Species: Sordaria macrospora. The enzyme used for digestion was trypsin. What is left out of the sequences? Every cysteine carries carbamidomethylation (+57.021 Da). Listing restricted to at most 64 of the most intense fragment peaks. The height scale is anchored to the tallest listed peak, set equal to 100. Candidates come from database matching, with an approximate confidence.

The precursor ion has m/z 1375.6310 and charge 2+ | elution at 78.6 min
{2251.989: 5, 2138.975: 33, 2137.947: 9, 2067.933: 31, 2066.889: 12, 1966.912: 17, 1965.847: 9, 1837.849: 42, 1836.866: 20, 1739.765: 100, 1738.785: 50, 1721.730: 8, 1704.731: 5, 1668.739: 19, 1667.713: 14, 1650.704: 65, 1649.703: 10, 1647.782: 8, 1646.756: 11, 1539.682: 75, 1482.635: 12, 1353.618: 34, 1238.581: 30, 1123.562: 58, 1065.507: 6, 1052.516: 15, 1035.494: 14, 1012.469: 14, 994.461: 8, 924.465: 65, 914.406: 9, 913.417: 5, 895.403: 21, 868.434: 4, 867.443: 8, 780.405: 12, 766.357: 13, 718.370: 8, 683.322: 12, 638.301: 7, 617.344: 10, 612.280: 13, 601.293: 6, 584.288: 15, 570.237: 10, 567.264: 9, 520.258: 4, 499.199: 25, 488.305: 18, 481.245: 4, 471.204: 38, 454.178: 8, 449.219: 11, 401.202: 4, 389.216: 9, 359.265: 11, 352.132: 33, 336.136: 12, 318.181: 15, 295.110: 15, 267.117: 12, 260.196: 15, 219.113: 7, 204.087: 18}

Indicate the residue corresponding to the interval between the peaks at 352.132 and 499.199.
With a residue mass of 147.068, phenylalanine (F) matches the gap of 147.067.

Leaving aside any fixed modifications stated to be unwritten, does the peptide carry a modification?
No.

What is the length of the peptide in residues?
It has 25 residues.

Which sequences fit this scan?
YMGFIATEVAQGEDDAQGSYEEVLK
P(correct): 99%

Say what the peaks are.
260.20 y2, 359.27 y3, 488.31 y4, 617.34 y5, 780.41 y6, 867.44 y7, 924.47 y8, 1052.52 y9, 1123.56 y10, 1238.58 y11, 1353.62 y12, 1482.64 y13, 1539.68 y14, 1667.71 y15, 1738.79 y16, 1837.85 y17, 1966.91 y18, 2067.93 y19, 2138.98 y20, 295.11 b2, 352.13 b3, 499.20 b4, 612.28 b5, 683.32 b6, 913.42 b8, 1012.47 b9, 1035.49 y9-NH3, 1649.70 y15-H2O, 1650.70 y15-NH3, 1721.73 y16-NH3, 766.36 b7-H2O, 895.40 b8-H2O, 994.46 b9-H2O, 1065.51 b10-H2O, 267.12 a2, 471.20 a4, 584.29 a5, 318.18 internal GFI, 336.14 internal MGF, 389.22 internal GFIA, 401.20 internal ATEV, 449.22 internal MGFI